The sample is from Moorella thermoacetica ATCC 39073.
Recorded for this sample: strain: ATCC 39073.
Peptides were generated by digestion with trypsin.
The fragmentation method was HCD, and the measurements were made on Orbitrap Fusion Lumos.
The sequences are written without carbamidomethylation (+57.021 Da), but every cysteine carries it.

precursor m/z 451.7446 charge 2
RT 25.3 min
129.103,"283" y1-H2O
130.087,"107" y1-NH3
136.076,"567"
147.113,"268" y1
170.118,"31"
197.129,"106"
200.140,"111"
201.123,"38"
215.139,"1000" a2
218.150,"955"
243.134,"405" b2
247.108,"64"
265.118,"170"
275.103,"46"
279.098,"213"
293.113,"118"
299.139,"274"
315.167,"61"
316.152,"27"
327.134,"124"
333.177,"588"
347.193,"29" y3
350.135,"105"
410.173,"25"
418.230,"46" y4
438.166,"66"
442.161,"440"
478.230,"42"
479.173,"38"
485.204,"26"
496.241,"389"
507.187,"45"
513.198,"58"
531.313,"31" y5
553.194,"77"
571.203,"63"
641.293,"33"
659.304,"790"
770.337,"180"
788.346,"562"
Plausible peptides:
1) EIELAAEK [65%]
2) EIELAEAK [35%]
Two adjacent residues could be the other way round.
Probable second peptide in the scan: IEYYDAK/2 at m/z 451.22, with 218.150 is y2, 333.177 is y3, 496.241 is y4, 659.304 is y5, 788.346 is y6